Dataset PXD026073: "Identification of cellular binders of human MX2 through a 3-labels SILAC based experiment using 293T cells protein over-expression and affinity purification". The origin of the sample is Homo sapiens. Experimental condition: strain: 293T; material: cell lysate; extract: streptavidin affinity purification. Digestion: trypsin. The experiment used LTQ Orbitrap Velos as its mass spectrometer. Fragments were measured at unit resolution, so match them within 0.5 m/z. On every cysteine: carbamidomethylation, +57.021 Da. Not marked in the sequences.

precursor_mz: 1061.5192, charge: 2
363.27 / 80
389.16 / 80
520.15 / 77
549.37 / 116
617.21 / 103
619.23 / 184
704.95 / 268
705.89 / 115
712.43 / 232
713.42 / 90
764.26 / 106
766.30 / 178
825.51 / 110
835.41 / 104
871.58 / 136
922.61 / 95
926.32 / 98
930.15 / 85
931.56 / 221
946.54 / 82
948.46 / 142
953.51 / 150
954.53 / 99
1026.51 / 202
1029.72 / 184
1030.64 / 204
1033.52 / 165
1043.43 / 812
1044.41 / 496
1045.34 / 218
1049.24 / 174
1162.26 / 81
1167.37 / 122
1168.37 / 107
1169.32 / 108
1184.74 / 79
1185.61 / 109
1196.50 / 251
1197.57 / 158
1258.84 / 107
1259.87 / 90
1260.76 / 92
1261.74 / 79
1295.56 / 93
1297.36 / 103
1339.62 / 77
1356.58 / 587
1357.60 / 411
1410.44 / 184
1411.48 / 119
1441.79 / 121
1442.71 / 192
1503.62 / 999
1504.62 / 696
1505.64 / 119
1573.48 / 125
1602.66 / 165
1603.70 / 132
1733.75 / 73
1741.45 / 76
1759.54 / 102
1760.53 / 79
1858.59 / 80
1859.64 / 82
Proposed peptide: MEQMVFCQDQIYSVVLK[Label:2H(4)], probability 0.99
Error: -0.4 ppm | Intensity explained: 55% | Protein's organism: Homo sapiens
Peaks accounted for: 1503.62 = y12, 1504.62 = y12 isotope, 1356.58 = y11, 1357.60 = y11 isotope, 1196.50 = y10, 712.43 = y6, 931.56 = y15++, 619.23 = b5, 1410.44 = b11, 766.30 = b6, 1602.66 = y13, 1197.57 = y10 isotope, 953.51 = y8, 1603.70 = y13 isotope, 1573.48 = b12, 1411.48 = b11 isotope, 549.37 = y5, 825.51 = y7, 1169.32 = b9, 1297.36 = b10, 1759.54 = b14, 954.53 = y8 isotope, 926.32 = b7, 713.42 = y6 isotope, 1859.64 = b15 isotope, 1858.59 = b15, 363.27 = y3, 389.16 = b3, 1760.53 = b14 isotope, 520.15 = b4, 1339.62 = y11-NH3, 1741.45 = b14-H2O, 1733.75 = y14